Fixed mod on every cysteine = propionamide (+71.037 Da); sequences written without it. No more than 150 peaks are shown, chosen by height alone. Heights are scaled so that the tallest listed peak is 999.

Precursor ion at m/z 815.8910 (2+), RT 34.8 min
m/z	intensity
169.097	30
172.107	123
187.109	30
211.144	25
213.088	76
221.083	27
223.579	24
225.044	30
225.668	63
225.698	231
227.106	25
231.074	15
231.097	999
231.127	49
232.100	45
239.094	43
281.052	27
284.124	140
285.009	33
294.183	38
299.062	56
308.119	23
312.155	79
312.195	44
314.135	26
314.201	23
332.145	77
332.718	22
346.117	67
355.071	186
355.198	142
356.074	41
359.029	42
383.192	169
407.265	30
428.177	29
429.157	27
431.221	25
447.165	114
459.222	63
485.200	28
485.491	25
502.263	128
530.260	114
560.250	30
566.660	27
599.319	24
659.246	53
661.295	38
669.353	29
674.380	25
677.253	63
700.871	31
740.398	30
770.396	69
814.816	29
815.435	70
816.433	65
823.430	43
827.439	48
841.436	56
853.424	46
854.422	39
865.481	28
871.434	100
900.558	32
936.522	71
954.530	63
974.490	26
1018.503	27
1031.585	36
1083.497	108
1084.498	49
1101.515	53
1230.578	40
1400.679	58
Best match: APDVFPLTICGNTPD
Confidence: very strong, 99%
Modified residues: only the fixed ones
Chemical formula: C72H111N17O24S
Precursor mass error: -2.1 ppm
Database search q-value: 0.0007
Precursor neutral mass: 1629.767 Da
Termini: one end was not made by the enzyme
Stretches of unproven order: A1-P2, P6-L7, C10-N12, P14-D15
Fragment annotation:
231.097  y2
383.192  b4
355.198  a4
284.124  b3
502.263  a5
447.165  internal CGNT
530.260  b5
312.155  internal PDV
332.145  y3
213.088  y2-H2O
936.522  b9-H2O
346.117  internal CGN
459.222  internal PDVF
677.253  y6
954.530  b9
1400.679  b13
841.436  b8
659.246  y6-H2O
1101.515  y10
232.100  y2 iso1
823.430  b8-H2O
1230.578  y11-H2O
740.398  b7
169.097  b2
428.177  y4-H2O
485.200  y5-H2O
429.157  y4-NH3
314.135  y3-H2O
211.144  internal PL
599.319  internal PLTIC

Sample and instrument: Enzymatic digestion was performed using trypsin. Instrument = Orbitrap Exploris 240; fragmentation = HCD.